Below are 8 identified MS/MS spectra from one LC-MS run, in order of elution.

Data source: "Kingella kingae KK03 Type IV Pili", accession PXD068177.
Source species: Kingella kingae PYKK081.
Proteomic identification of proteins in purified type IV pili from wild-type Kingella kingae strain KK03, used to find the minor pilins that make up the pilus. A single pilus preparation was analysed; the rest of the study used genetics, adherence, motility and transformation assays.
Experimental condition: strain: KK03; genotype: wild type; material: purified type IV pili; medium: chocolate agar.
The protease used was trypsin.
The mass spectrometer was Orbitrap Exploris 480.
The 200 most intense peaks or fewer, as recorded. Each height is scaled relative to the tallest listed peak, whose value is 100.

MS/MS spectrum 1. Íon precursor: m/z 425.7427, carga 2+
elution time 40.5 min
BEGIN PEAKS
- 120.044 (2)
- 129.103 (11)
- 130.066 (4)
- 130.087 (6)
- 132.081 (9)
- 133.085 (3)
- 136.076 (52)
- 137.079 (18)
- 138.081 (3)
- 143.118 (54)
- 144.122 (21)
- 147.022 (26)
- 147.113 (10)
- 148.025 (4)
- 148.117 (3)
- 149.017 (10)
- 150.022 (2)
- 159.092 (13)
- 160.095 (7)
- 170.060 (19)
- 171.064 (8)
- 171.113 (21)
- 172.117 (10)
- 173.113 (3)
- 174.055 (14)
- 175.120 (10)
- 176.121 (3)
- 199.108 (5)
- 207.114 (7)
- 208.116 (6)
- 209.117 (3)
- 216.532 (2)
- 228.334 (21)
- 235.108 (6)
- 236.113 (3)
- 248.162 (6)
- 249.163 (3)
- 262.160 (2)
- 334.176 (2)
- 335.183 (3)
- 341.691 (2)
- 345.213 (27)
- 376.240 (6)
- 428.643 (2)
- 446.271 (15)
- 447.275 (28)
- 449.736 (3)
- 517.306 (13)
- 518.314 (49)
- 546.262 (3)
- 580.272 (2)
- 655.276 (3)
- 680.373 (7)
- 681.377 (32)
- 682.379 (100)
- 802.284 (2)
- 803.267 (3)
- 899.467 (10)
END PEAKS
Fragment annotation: 175.12 [y1 +R] | 446.27 [y4 +ASL] | 517.31 [y5 +A] | 680.37 [y6 +Y] | 171.11 [b2 +AV] | 334.18 [b3 +Y] | 143.12 [a2] | 136.08 [Y immonium] | 176.12 [y1 M+1]
Peptide candidates:
* AVYAASLR: highly likely
Calculated monoisotopic mass: 849.4709 Da
Cleavages seen: 4 of 7
From protein: Porin (porB_2, A0AAX2J0L4)
Neutral mass: 849.471 Da

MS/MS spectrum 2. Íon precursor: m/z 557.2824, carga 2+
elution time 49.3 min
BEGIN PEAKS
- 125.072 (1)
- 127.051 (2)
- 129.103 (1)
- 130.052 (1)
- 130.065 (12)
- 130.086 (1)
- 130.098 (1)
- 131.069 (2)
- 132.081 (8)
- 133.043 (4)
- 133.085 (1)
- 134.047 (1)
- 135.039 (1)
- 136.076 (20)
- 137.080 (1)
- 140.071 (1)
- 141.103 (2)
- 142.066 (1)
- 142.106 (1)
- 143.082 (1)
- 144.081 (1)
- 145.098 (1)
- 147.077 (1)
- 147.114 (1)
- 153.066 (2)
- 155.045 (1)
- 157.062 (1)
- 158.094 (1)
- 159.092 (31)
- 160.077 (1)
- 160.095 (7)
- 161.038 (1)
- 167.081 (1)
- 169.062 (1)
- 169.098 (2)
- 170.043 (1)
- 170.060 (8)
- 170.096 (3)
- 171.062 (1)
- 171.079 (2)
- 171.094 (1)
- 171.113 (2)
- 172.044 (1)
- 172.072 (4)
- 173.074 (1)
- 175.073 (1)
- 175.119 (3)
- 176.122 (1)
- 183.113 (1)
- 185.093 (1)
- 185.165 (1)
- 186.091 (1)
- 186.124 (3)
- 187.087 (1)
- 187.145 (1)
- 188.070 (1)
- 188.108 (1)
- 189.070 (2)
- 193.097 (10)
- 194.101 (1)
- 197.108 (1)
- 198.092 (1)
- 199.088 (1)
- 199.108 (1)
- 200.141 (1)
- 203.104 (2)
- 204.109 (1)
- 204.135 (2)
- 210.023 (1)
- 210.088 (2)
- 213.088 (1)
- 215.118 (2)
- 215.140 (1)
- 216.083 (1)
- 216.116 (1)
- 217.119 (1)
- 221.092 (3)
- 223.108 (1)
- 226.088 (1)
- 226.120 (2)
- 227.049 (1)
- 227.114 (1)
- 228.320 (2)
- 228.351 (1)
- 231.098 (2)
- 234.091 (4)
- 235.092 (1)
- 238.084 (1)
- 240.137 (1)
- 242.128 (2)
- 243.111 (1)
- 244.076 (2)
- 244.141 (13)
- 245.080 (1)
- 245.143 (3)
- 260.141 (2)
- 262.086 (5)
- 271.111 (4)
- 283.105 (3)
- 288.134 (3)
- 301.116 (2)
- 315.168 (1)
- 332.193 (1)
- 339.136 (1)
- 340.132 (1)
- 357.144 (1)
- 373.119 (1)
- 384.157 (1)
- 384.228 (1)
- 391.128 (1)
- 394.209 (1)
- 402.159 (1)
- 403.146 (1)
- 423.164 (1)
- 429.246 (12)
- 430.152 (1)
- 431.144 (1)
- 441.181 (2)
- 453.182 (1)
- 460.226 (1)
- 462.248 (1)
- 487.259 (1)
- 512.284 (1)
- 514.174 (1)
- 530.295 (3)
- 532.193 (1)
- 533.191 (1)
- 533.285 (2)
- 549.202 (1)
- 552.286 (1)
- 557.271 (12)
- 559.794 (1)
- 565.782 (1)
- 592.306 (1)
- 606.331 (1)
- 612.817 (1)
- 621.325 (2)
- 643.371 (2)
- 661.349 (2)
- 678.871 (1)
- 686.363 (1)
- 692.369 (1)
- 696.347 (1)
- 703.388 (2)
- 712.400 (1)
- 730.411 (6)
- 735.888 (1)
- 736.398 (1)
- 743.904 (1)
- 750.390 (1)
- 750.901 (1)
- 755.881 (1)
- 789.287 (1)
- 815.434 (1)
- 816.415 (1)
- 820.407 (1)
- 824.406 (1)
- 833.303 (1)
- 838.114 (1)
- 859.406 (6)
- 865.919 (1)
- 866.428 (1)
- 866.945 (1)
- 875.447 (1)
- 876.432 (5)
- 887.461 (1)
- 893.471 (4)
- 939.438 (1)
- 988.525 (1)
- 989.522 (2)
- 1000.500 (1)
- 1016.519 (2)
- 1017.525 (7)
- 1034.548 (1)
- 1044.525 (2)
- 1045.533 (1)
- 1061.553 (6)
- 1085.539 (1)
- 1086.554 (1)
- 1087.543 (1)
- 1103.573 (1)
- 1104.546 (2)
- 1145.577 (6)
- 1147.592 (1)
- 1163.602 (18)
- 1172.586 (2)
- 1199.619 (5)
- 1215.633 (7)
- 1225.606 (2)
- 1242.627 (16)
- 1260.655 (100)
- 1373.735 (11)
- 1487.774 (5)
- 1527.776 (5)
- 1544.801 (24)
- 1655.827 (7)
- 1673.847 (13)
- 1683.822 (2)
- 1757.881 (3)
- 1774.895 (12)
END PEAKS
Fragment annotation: 147.11 [y1 +K] | 204.14 [y2 +G] | 332.19 [y3 +Q] | 429.25 [y4 +P] | 530.30 [y5 +T] | 730.41 [y7 +SL] | 893.47 [y8 +Y] | 221.09 [b2 +GY] | 384.16 [b3 +Y] | 129.10 [y1-H2O] | 130.09 [y1-NH3] | 186.12 [y2-H2O] | 315.17 [y3-NH3] | 512.28 [y5-H2O] | 712.40 [y7-H2O] | 453.18 [b4-H2O] | 193.10 [a2] | 136.08 [Y immonium] | 137.08 [Y immonium M+1] | 194.10 [a2 M+1]
Peptide candidates:
* GYYSLTPQGK: highly likely
Calculated monoisotopic mass: 1112.5502 Da
Cleavages seen: 7 of 9
From protein: Outer membrane protein P4 (hel, A0AAX2J3Y7)
Neutral mass: 1112.550 Da

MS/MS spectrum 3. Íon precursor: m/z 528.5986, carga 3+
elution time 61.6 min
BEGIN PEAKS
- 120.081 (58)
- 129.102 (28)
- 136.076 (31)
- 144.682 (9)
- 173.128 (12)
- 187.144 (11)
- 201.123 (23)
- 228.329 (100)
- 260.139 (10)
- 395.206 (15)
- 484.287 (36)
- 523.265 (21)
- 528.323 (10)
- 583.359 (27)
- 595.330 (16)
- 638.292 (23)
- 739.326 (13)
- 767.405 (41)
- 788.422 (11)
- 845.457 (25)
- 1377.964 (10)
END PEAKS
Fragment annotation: 395.21 [y3 +YGR] | 523.27 [y4 +Q] | 638.29 [y5 +D] | 484.29 [b4] | 583.36 [b5 +V] | 845.46 [b7 +FD] | 120.08 [b2-NH3++] | 136.08 [Y immonium]
Peptide candidates:
* VRVEVFDTDQYGR: almost certain
Calculated monoisotopic mass: 1582.7740 Da
Cleavages seen: 6 of 12
From protein: Thermonuclease (nuc, A0AAX2J0T7)
Neutral mass: 1582.774 Da

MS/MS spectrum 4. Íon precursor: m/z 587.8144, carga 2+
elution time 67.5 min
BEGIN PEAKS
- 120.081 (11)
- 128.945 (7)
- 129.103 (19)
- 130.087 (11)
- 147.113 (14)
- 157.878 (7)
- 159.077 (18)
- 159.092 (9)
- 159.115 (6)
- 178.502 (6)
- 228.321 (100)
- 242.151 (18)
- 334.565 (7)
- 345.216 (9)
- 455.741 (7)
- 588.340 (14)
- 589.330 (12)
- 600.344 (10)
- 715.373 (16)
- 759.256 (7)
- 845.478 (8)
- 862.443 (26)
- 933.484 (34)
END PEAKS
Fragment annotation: 600.34 [y5] | 715.37 [y6 +D] | 862.44 [y7 +F] | 933.48 [y8 +A] | 242.15 [b3 +AGI] | 120.08 [F immonium]
Peptide candidates:
* AGIAFDQSPIR: highly likely
Calculated monoisotopic mass: 1173.6142 Da
Cleavages seen: 4 of 10
From protein: Outer membrane protein NMB0088 (NCTC10529_00074, A0AAX2J1U1)
Neutral mass: 1173.614 Da

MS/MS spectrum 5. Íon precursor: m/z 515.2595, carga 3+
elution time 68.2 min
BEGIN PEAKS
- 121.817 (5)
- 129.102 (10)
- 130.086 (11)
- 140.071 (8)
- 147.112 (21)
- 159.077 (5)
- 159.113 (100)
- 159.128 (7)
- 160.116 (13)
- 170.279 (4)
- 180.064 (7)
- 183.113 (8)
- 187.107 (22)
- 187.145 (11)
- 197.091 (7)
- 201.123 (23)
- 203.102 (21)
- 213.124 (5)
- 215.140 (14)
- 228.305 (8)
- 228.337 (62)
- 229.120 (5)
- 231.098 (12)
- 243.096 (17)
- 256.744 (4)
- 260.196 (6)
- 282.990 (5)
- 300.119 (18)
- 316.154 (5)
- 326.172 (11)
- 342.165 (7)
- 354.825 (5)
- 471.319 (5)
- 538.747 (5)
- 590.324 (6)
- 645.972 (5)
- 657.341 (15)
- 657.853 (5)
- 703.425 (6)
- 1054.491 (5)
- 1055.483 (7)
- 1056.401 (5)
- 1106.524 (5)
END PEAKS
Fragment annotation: 147.11 [y1 +K] | 260.20 [y2 +L] | 326.17 [y5++ +DFE] | 657.34 [y10++] | 231.10 [b2 +TE] | 129.10 [y1-H2O] | 130.09 [y1-NH3] | 203.10 [a2]
Peptide candidates:
* TETLEYRDFELK: highly likely
Calculated monoisotopic mass: 1542.7566 Da
Cleavages seen: 4 of 11
Neutral mass: 1542.757 Da

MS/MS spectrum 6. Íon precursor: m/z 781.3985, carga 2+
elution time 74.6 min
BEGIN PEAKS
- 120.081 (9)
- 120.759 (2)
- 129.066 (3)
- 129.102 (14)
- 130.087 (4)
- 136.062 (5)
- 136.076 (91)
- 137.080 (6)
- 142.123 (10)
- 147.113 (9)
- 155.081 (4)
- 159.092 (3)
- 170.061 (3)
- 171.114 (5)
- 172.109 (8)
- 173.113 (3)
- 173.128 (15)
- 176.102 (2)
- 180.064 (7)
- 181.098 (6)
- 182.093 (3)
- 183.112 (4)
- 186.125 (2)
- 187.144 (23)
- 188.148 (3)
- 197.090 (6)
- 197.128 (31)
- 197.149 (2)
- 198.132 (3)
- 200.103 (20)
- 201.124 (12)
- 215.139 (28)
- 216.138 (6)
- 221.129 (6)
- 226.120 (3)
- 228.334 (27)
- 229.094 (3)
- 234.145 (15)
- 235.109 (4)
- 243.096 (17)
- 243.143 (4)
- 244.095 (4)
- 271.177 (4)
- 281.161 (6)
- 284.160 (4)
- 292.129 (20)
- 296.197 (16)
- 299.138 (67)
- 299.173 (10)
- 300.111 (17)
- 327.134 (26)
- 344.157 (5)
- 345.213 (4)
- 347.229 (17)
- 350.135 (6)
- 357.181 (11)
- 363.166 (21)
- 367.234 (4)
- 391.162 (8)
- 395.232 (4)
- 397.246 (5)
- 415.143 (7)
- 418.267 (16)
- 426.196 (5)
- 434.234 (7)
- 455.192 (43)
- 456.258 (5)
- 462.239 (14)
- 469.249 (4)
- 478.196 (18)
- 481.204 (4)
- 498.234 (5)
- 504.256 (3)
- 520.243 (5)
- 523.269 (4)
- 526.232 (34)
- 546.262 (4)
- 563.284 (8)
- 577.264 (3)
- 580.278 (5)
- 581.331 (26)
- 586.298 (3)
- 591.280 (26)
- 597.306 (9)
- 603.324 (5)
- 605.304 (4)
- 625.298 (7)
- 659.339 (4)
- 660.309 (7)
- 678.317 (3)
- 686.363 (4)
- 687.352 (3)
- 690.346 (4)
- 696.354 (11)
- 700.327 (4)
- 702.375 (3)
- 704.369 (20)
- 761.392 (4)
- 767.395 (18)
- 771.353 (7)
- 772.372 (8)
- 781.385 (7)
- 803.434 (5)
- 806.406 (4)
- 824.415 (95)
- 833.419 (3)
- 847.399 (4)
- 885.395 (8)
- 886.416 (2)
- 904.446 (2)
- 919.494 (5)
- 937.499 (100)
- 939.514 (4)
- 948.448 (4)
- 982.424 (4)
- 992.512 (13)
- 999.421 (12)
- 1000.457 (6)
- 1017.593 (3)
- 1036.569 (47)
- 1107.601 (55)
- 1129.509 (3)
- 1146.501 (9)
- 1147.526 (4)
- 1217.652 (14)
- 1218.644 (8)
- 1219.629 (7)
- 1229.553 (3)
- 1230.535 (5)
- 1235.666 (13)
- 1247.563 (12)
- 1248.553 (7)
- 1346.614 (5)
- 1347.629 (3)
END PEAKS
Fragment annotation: 147.11 [y1 +K] | 234.15 [y2 +S] | 347.23 [y3 +L] | 418.27 [y4 +A] | 581.33 [y5 +Y] | 696.35 [y6 +D] | 767.40 [y7 +A] | 824.42 [y8 +G] | 937.50 [y9 +I] | 469.25 [y9++] | 1036.57 [y10 +V] | 1107.60 [y11 +A] | 1235.67 [y12 +Q] | 327.13 [b2 +YY] | 455.19 [b3 +Q] | 526.23 [b4 +A] | 625.30 [b5 +V] | 129.10 [y1-H2O] | 130.09 [y1-NH3] | 216.14 [y2-H2O] | 806.41 [y8-H2O] | 919.49 [y9-H2O] | 1217.65 [y12-H2O] | 299.14 [a2] | 498.23 [a4] | 597.31 [a5] | 129.07 [internal GA] | 171.11 [internal AV] | 172.11 [internal QA-CO] | 173.13 [internal LS-CO] | 183.11 [internal LS-H2O] | 200.10 [internal QA] | 201.12 [internal LS] | 235.11 [internal YA] | 244.10 [internal GAD] | 292.13 [internal YQ] | 299.17 [internal QAV] | 350.14 [internal ADY] | 363.17 [internal YQA] | 136.08 [Y immonium] | 137.08 [Y immonium M+1] | 173.11 [internal QA-CO M+1]
Peptide candidates:
* YYQAVIGADYALSK: almost certain
Calculated monoisotopic mass: 1560.7824 Da
Cleavages seen: 12 of 13
From protein: Porin (porB_2, A0AAX2J0L4)
Neutral mass: 1560.782 Da

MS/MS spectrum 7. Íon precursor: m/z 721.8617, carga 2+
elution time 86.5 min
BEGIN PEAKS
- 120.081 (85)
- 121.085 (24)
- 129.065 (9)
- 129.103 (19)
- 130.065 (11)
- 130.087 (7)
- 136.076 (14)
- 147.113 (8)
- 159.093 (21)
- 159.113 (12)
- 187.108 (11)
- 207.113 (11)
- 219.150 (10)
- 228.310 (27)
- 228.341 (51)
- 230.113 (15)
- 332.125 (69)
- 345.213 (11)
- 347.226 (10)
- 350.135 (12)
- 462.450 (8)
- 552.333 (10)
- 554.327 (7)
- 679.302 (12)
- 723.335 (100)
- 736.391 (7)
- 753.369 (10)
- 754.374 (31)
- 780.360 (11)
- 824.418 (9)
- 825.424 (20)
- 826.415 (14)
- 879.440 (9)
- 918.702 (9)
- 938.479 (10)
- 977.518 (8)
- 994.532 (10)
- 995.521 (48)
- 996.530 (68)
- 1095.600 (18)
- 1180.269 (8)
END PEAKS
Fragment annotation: 147.11 [y1 +K] | 347.23 [y3 +TV] | 753.37 [y7] | 824.42 [y8 +A] | 994.53 [y10 +GL] | 350.14 [b3 +DSF] | 129.10 [y1-H2O] | 130.09 [y1-NH3] | 332.13 [b3-H2O] | 120.08 [F immonium] | 121.09 [F immonium M+1]
Peptide candidates:
* DSFVGLASDFGTVK: highly likely
Calculated monoisotopic mass: 1441.7089 Da
Cleavages seen: 6 of 13
Neutral mass: 1441.709 Da

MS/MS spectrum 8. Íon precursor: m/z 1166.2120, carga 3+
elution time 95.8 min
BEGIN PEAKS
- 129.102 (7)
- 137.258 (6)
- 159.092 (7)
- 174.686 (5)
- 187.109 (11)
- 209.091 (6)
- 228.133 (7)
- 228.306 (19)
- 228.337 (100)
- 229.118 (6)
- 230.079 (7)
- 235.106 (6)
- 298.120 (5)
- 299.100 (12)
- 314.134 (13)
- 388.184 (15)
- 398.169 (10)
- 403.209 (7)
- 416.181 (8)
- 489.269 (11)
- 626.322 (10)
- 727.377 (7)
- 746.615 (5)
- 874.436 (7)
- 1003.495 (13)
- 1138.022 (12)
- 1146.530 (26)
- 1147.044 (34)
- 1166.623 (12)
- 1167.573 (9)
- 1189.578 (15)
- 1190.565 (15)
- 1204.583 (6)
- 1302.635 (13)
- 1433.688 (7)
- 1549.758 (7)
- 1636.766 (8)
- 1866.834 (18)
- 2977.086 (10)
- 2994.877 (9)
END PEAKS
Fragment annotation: 489.27 [y5] | 626.32 [y6 +H] | 727.38 [y7 +T] | 874.44 [y8 +F] | 1003.50 [y9 +E] | 1189.58 [y10 +W] | 1433.69 [y12 +ML] | 1146.53 [y20++] | 1302.64 [b13] | 129.10 [y1-H2O] | 187.11 [y2-NH3] | 1138.02 [y20-NH3++] | 298.12 [b4-H2O] | 299.10 [b4-NH3] | 398.17 [b5-NH3] | 228.13 [internal GLG] | 314.13 [internal PTD] | 159.09 [W immonium]
Peptide candidates:
* GGNSVYALDLTNPTDLTESDMLWEFTHDGLGK: highly likely
Calculated monoisotopic mass: 3495.6140 Da
Cleavages seen: 9 of 31
From protein: PilC2 (pilC2, B6SE68)
Neutral mass: 3495.614 Da